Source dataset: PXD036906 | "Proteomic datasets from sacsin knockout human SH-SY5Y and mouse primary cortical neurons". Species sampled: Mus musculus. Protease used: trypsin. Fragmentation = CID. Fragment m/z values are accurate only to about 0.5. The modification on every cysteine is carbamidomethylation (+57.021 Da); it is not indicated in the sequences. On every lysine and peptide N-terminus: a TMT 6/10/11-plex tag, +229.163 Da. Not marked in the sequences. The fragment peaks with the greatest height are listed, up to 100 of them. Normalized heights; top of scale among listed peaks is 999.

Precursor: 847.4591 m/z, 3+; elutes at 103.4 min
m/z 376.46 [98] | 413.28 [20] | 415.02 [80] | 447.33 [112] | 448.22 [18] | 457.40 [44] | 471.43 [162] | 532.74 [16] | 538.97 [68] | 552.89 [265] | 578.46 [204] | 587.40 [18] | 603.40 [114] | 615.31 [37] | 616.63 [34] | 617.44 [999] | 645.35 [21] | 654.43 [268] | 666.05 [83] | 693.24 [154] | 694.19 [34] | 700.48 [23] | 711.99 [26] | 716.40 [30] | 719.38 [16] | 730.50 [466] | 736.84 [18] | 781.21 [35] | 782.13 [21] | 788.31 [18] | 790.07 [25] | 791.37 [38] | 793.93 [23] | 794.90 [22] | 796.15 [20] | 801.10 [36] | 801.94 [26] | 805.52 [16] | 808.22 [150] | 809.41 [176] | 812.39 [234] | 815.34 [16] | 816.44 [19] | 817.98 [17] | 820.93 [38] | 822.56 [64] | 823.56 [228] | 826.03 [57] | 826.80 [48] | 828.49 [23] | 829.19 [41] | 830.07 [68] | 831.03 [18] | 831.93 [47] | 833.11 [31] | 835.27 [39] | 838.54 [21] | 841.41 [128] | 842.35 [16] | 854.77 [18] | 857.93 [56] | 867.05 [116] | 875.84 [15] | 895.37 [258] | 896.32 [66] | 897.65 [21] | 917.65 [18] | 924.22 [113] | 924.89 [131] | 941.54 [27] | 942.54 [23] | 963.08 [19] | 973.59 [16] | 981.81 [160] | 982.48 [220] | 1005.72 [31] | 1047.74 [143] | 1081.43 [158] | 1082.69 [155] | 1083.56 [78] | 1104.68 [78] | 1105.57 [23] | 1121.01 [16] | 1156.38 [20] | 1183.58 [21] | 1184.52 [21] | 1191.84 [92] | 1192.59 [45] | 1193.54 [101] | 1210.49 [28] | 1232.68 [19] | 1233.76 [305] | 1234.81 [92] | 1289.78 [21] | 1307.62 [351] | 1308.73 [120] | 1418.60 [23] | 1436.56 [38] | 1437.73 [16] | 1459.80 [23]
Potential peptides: {"KLQLYEPEWSDDMAK": "near certain, 99%"}
Share of listed intensity explained: 66% | Source protein: Neuron navigator 1 (Nav1, Q8CH77) | Position in protein: 106-120
Identified fragments: 447.33 (y2), 578.46 (y3), 693.24 (y4), 808.22 (y5), 895.37 (y6), 1081.43 (y7), 1210.49 (y8), 1307.62 (y9), 654.43 (y9^2+), 1436.56 (y10), 700.48 (b2), 828.49 (b3), 941.54 (b4), 471.43 (b4^2+), 1104.68 (b5), 552.89 (b5^2+), 1233.76 (b6), 617.44 (b6^2+), 666.05 (b7^2+), 1459.80 (b8), 730.50 (b8^2+), 823.56 (b9^2+), 867.05 (b10^2+), 924.89 (b11^2+), 982.48 (b12^2+), 1047.74 (b13^2+), 1193.54 (y8-NH3), 841.41 (precursor-H2O^3+), 448.22 (y2 isotope), 694.19 (y4 isotope), 896.32 (y6 isotope), 1105.57 (b5 isotope), 1234.81 (b6 isotope), 1308.73 (y9 isotope), 1437.73 (y10 isotope)